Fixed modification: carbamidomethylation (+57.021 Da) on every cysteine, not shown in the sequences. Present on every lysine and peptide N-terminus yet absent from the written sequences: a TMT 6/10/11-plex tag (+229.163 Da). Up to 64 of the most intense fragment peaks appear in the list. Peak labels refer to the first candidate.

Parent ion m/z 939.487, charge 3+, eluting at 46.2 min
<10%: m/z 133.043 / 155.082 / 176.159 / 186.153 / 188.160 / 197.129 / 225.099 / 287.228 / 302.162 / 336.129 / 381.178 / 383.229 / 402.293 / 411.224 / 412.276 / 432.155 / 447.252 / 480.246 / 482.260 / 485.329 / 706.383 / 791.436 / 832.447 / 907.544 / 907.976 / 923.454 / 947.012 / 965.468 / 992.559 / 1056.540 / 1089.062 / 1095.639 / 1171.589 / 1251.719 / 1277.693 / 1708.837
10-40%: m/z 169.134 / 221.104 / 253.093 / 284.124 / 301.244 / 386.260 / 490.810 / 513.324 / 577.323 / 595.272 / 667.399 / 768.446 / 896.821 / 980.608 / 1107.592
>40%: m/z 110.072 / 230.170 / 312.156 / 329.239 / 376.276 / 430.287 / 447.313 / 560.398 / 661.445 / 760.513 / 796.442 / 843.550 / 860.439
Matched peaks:
  376.28 y1
  447.31 y2
  560.40 y3
  661.45 y4
  760.51 y5
  907.54 y6
  329.24 b1
  430.29 b2
  577.32 b3
  860.44 b6
  1171.59 b9
  843.55 y6-CH4SO
  980.61 y7-CH4SO
  1095.64 y8-CH4SO
  1251.72 y10-CH4SO
  412.28 b2-H2O
  513.32 b3-CH4SO
  667.40 b5-CH4SO
  796.44 b6-CH4SO
  992.56 b8-CH4SO
  1107.59 b9-CH4SO
  1277.69 b11-CH4SO
  1708.84 b15-CH4SO
  301.24 a1
  402.29 a2
  832.45 a6
  155.08 internal PG
  169.13 internal PV-CO
  197.13 internal PV
  225.10 internal DH-CO
  253.09 internal DH
  284.12 internal PGE
  312.16 internal PVD
  381.18 internal PGEP
  411.22 internal PVDV
  432.16 internal CGVD
  480.25 internal PGEPV
  482.26 internal PVDVA
  595.27 internal PGEPVD
  110.07 imm H
  133.04 imm C(cam)
  230.17 intact tag
Matches:
1) VTM[+15.9949]PGEPVDVACGVDHM[+15.9949]VTLAK | 99%
Modified residues: oxidation on M3 and oxidation on M17; Chemical formula: C115[13C]8H204N28[15N]2O38S3; Calculated mass: 2815.4324 Da; Cleavages seen: 11 of 21; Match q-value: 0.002; Protein: RCC1-like G exchanging factor-like protein (Rcc1l, Q9CYF5); Precursor neutral mass: 2815.439 Da

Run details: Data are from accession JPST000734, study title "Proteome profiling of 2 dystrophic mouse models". In terms of species, the sample is from Mus musculus. The peptides come from proteins digested with trypsin. Instrument and fragmentation method: Q Exactive, HCD.